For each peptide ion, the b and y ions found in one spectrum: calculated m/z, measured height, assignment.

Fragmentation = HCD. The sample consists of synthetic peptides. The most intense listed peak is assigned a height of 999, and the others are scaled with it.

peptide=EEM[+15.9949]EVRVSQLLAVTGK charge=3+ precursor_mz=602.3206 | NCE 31
147.113 170 y1
204.134 350 y2
259.092 100 b2
294.689 70 y6²⁺
305.182 639 y3
404.250 430 y4
475.287 999 y5
586.362 719 y11²⁺
588.372 969 y6
635.896 549 y12²⁺
700.417 759 y13²⁺
701.456 509 y7
773.935 529 y14²⁺
829.514 100 y8
838.456 30 y15²⁺
916.546 140 y9
1104.499 30 b9

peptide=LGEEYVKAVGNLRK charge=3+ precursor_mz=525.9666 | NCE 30
147.113 20 y1
171.113 110 b2
294.185 10 y5²⁺
300.155 30 b3
343.719 10 y6²⁺
379.238 20 y7²⁺
429.198 20 b4
443.285 70 y8²⁺
492.819 60 y9²⁺
530.341 20 y4
574.351 140 y10²⁺
587.362 150 y5
638.872 180 y11²⁺
686.431 60 y6
703.394 230 y12²⁺
731.904 999 y13²⁺
757.468 120 y7
885.563 60 y8
890.462 20 b8
984.631 20 y9

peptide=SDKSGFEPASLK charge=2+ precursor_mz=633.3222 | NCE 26
147.113 190 y1
203.066 50 b2
260.197 100 y2
331.161 270 b3
347.229 100 y3
418.193 280 b4
418.266 20 y4
460.211 10 b9²⁺
475.215 70 b5
503.727 20 b10²⁺
515.319 460 y5
532.293 999 y10²⁺
589.806 140 y11²⁺
622.283 90 b6
644.361 140 y6
751.326 130 b7
791.430 80 y7
848.451 340 y8
919.416 30 b9
935.483 629 y9
1006.448 40 b10
1063.578 30 y10
1119.532 60 b11

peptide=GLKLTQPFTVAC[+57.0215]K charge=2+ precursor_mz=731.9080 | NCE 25
147.113 60 y1
171.113 30 b2
299.208 140 b3
307.143 160 y2
378.181 240 y3
412.292 579 b4
477.249 90 y4
513.340 220 b5
578.297 90 y5
641.398 390 b6
646.855 559 y11²⁺
658.855 20 b12²⁺
703.397 20 y12²⁺
725.365 40 y6
822.418 999 y7
885.519 20 b8
950.476 240 y8
986.567 50 b9
1051.524 779 y9
1085.635 70 b10
1156.672 80 b11
1164.608 519 y10
1292.703 30 y11
1316.703 30 b12

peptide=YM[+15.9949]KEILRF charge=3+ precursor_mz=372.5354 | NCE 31
166.086 50 y1
311.106 80 b2
322.187 330 y2
403.250 120 y6²⁺
435.271 999 y3
439.201 40 b3
476.768 60 y7²⁺
548.355 509 y4
568.244 70 b4
677.398 659 y5
805.493 80 y6

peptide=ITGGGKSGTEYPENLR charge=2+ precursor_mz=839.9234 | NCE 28
175.119 90 y1
215.139 50 b2
288.203 20 y2
329.182 30 b4
386.203 50 b5
402.246 90 y3
514.298 170 b6
531.289 20 y4
601.330 130 b7
628.341 519 y5
647.325 130 y11²⁺
658.352 40 b8
675.836 120 y12²⁺
704.347 180 y13²⁺
732.857 719 y14²⁺
759.400 40 b9
783.381 879 y15²⁺
791.405 330 y6
888.442 90 b10
920.447 210 y7
1021.495 110 y8
1051.505 120 b11
1078.516 460 y9
1165.548 999 y10
1277.601 30 b13
1293.643 70 y11
1350.665 50 y12
1464.708 180 y14
1504.728 30 b15
1565.755 40 y15

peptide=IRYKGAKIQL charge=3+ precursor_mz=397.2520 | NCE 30
132.102 999 y1
260.160 94 y2
270.192 528 b2
309.690 189 b5²⁺
345.208 151 b6²⁺
409.256 698 b7²⁺
433.256 302 b3
465.798 452 b8²⁺
501.340 132 y4
529.827 377 b9²⁺
538.832 207 y9²⁺
561.351 339 b4
572.377 94 y5
629.398 245 y6
689.409 245 b6
817.504 132 b7

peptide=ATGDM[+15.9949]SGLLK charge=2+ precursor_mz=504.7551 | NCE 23
147.113 120 y1
173.092 470 b2
260.197 80 y2
332.689 20 y6²⁺
345.140 40 b4
373.281 10 y3
390.202 20 y7²⁺
418.713 250 y8²⁺
430.302 40 y4
469.237 729 y9²⁺
492.176 20 b5
517.334 80 y5
664.370 100 y6
749.313 20 b8
779.397 90 y7
836.418 999 y8
862.398 30 b9
937.466 30 y9

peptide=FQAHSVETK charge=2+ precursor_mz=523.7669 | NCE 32
147.113 200 y1
248.160 539 y2
276.134 529 b2
347.171 110 b3
350.685 90 y6²⁺
377.203 130 y3
386.203 140 y7²⁺
400.190 20 b7²⁺
450.233 90 y8²⁺
476.271 80 y4
484.230 100 b4
563.304 340 y5
571.262 80 b5
670.331 80 b6
700.362 380 y6
771.400 999 y7
799.373 260 b7
899.458 50 y8
900.421 60 b8

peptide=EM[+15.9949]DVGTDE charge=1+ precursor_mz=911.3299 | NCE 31
263.087 320 y2
277.085 480 b2
364.135 80 y3
392.112 999 b3
421.157 240 y4
491.181 360 b4
520.225 280 y5
548.202 160 b5
635.252 120 y6